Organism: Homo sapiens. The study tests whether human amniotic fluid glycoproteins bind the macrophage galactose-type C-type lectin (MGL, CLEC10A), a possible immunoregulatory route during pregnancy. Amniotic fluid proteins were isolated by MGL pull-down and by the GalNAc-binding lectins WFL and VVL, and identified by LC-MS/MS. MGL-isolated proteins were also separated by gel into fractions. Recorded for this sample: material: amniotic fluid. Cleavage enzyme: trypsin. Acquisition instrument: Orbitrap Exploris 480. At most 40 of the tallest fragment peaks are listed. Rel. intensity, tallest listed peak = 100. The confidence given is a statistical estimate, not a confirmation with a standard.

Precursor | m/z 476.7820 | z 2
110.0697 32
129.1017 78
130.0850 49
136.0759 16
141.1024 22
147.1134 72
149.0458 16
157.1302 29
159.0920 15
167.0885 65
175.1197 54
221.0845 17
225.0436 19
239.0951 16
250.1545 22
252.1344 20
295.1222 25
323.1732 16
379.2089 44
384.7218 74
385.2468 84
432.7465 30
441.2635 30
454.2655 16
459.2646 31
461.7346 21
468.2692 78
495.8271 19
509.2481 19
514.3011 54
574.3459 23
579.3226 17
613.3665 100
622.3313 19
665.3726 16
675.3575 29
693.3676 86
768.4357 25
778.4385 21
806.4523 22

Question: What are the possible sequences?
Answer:
  ALH(+57.02)VTNIK - 90%

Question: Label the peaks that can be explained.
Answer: 110.0697 [immonium H], 129.1017 [y1-H2O], 130.0850 [y1-NH3], 147.1134 [y1], 379.2089 [b3], 384.7218 [y6++], 432.7465 [y7-NH3++], 441.2635 [y7++], 468.2692 [parent-NH3++], 509.2481 [internal-H(+57.02)VTN], 579.3226 [b5], 665.3726 [a6], 675.3575 [b6-H2O], 693.3676 [b6], 768.4357 [y6], 806.4523 [b7]

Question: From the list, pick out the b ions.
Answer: b3, b5, b6 and b7.

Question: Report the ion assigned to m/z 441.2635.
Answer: m/z 441.2635 is identified as y7++, representing the last 7 residues (LHVTNIK), charge 2+.

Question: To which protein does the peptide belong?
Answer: Insulin-like growth factor-binding protein 1 (IGFBP1, P08833), residues 163 to 170.

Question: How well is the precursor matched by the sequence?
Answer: The theoretical m/z is 476.7824, which gives an error of -0.8 ppm.